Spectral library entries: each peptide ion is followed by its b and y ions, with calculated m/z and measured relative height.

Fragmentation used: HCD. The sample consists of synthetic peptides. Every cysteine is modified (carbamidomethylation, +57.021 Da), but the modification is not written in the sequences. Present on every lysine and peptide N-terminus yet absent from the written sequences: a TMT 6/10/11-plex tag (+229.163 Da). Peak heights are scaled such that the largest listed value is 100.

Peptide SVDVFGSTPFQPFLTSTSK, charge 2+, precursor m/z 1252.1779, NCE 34
(317.202 18.0) b1,(376.276 34.0) y1,(416.271 14.0) b2,(463.308 16.0) y2,(531.298 100.0) b3,(564.355 23.0) y3
(630.366 35.0) b4,(651.387 23.0) y4,(752.435 31.0) y5,(777.434 41.0) b5,(834.456 31.0) b6,(835.454 10.0) y13++
(865.519 16.0) y6,(921.488 28.0) b7,(1022.536 46.0) b8,(1109.640 64.0) y8,(1394.715 21.0) b11,(1481.820 15.0) y11

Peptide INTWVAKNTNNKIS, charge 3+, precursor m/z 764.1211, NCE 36
(343.254 100.0) b1,(457.297 38.2) b2,(558.345 40.0) b3,(576.392 16.4) y3,(636.397 38.2) b7++,(688.917 25.4) y8++
(690.435 18.2) y4,(693.419 32.7) b8++,(724.435 41.8) y9++,(743.943 16.4) b9++,(744.424 67.3) b4,(773.969 27.3) y10++
(800.964 14.5) b10++,(804.478 20.0) y5,(843.493 41.8) b5,(857.986 23.6) b11++,(867.009 29.1) y11++,(905.525 23.6) y6
(914.530 18.2) b6,(917.533 21.8) y12++,(974.554 61.8) y13++,(1019.568 32.7) y7

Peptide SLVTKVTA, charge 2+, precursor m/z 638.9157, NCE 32
(191.103 3.0) y2,(317.202 38.0) b1,(430.286 36.0) b2,(494.334 86.0) b5++,(529.355 33.0) b3,(543.868 100.0) b6++
(594.392 80.0) b7++,(630.402 56.0) b4,(647.429 14.0) y4,(748.477 31.0) y5,(847.545 26.0) y6,(960.629 16.0) y7

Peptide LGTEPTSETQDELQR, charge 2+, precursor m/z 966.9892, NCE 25
(175.119 27.0) y1,(303.178 5.0) y2,(343.254 47.0) b1,(400.276 14.0) b2,(416.262 20.0) y3,(501.323 20.0) b3
(545.304 80.0) y4,(630.366 100.0) b4,(652.310 3.0) y11++,(660.331 4.0) y5,(727.419 2.0) b5,(788.390 3.0) y6
(828.466 7.0) b6,(889.437 22.0) y7,(915.498 5.0) b7,(1044.541 18.0) b8,(1105.512 5.0) y9,(1145.589 4.0) b9
(1206.560 2.0) y10,(1303.612 51.0) y11,(1388.674 30.0) b11,(1432.655 6.0) y12,(1517.717 8.0) b12,(1533.703 4.0) y13
(1590.724 16.0) y14,(1758.859 5.0) b14

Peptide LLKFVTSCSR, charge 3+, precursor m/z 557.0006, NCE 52
(175.119 82.0) y1,(262.151 20.0) y2,(343.254 100.0) b1,(407.302 67.0) b3++,(422.182 10.0) y3,(456.338 42.0) b2
(480.836 36.0) b4++,(509.214 14.0) y4,(530.370 10.0) b5++,(610.261 16.0) y5,(709.330 11.0) y6,(856.398 9.0) y7

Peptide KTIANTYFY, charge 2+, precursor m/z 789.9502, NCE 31
(182.081 3.0) y1,(329.150 13.0) y2,(436.802 8.0) b4++,(493.824 31.0) b5++,(544.347 100.0) b6++,(587.428 5.0) b1
(625.879 94.0) b7++,(688.476 3.0) b2,(699.413 41.0) b8++,(801.560 6.0) b3,(872.597 6.0) b4,(986.640 10.0) b5
(1087.688 12.0) b6,(1250.751 8.0) b7

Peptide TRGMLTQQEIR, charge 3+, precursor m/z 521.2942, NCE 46
(175.119 100.0) y1,(244.163 13.0) b2++,(272.674 10.0) b3++,(288.203 76.0) y2,(331.218 6.0) b1,(338.194 6.0) b4++
(394.736 13.0) b5++,(417.246 7.0) y3,(445.260 15.0) b6++,(509.289 26.0) b7++,(545.304 15.0) y4,(573.319 12.0) b8++
(637.840 4.0) b9++,(673.363 18.0) y5,(675.381 5.0) b4,(774.410 20.0) y6,(788.465 5.0) b5,(887.495 9.0) y7
(889.513 4.0) b6,(1017.571 10.0) b7,(1018.535 6.0) y8,(1075.556 9.0) y9

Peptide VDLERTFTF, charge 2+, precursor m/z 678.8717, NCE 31
(166.086 18.0) y1,(267.134 38.0) y2,(329.239 25.0) b1,(421.750 31.0) b5++,(444.266 86.0) b2,(472.274 15.0) b6++
(515.250 2.0) y4,(545.808 21.0) b7++,(557.350 19.0) b3,(596.332 45.0) b8++,(671.351 42.0) y5,(686.392 50.0) b4
(913.478 100.0) y7,(943.541 2.0) b6,(1028.505 56.0) y8,(1090.609 4.0) b7

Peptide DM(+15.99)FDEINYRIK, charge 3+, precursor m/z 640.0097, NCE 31
(345.197 10.0) b1,(376.276 20.0) y1,(489.360 20.0) y2,(518.329 50.0) y6++,(582.851 100.0) y7++,(754.328 30.0) b4
(883.370 20.0) b5

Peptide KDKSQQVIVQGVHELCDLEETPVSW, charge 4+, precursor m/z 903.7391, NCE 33
(205.097 29.5) y1,(292.129 70.5) y2,(351.731 4.2) b2++,(391.198 2.1) y3,(488.250 41.1) y4,(501.315 3.2) b7+++
(530.360 2.1) b3++,(539.010 3.2) b8+++,(572.033 4.2) b9+++,(587.428 2.1) b1,(589.298 6.3) y5,(614.719 2.1) b10+++
(633.726 2.1) b11+++,(637.905 4.2) b5++,(666.749 3.2) b12+++,(701.935 7.4) b6++,(702.455 9.5) b2,(712.435 13.7) b13+++
(751.469 11.6) b7++,(755.449 32.6) b14+++,(793.144 22.1) b15+++,(808.011 16.8) b8++,(846.487 12.6) b16+++,(857.545 14.7) b9++
(884.830 100.0) b17+++,(921.574 10.5) b10++,(922.524 38.9) b18+++,(950.085 14.7) b11++,(965.539 55.8) b19+++,(999.619 22.1) b12++
(1008.553 47.4) b20+++,(1042.235 22.1) b21+++,(1068.149 6.3) b13++,(1074.586 5.3) b22+++,(1107.609 3.2) b23+++,(1132.670 8.4) b14++
(1189.212 3.2) b15++,(1326.741 3.2) b17++

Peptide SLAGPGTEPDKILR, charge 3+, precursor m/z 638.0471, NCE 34
(175.119 47.0) y1,(288.203 5.0) y2,(317.202 22.0) b1,(379.776 86.0) y4++,(401.287 4.0) y3,(430.286 24.0) b2
(437.290 2.0) y5++,(485.816 100.0) y6++,(501.323 32.0) b3,(550.337 4.0) y7++,(558.345 41.0) b4,(600.861 2.0) y8++
(629.372 2.0) y9++,(677.898 17.0) y10++,(706.409 18.0) y11++,(712.419 10.0) b6,(741.927 16.0) y12++,(756.427 9.0) b11++
(758.545 7.0) y4,(798.470 12.0) y13++,(812.969 9.0) b12++,(813.467 16.0) b7,(869.511 13.0) b13++,(942.509 17.0) b8
(970.625 11.0) y6,(1099.667 2.0) y7,(1154.589 7.0) b10,(1257.736 2.0) y9,(1354.789 2.0) y10,(1411.811 1.0) y11

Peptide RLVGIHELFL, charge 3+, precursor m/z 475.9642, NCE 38
(132.102 7.0) y1,(279.170 11.0) y2,(328.226 4.0) b4++,(384.768 21.0) b5++,(386.271 1.0) b1,(453.298 100.0) b6++
(517.819 100.0) b7++,(574.361 14.0) b8++,(655.445 3.0) b4,(768.529 12.0) b5

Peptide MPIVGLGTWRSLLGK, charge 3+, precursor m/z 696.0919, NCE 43
(361.211 100.0) b1,(376.276 32.0) y1,(433.297 42.0) y2,(451.803 2.0) y6++,(458.263 8.0) b2,(544.843 5.0) y7++
(546.381 26.0) y3,(571.348 19.0) b3,(623.877 5.0) y9++,(659.465 10.0) y4,(670.416 16.0) b4,(670.889 3.0) b10++
(680.419 3.0) y10++,(708.930 11.0) y11++,(727.437 16.0) b5,(746.497 22.0) y5,(758.464 17.0) y12++,(770.947 2.0) b12++
(815.006 5.0) y13++,(840.521 5.0) b6,(863.532 51.0) y14++,(897.543 6.0) b7,(998.591 5.0) b8,(1246.747 3.0) y9
(1416.852 4.0) y11,(1515.921 2.0) y12

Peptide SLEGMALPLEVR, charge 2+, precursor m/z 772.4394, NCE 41
(175.119 100.0) y1,(274.187 86.0) y2,(317.202 47.0) b1,(403.230 4.0) y3,(430.286 20.0) b2,(516.314 8.0) y4
(559.329 27.0) b3,(613.367 27.0) y5,(616.350 42.0) b4,(726.451 10.0) y6,(747.391 66.0) b5,(797.488 11.0) y7
(818.428 94.0) b6,(928.528 8.0) y8,(931.512 49.0) b7,(985.550 33.0) y9,(1028.565 2.0) b8,(1114.593 14.0) y10
(1141.649 2.0) b9,(1227.677 12.0) y11,(1270.691 2.0) b10,(1369.760 9.0) b11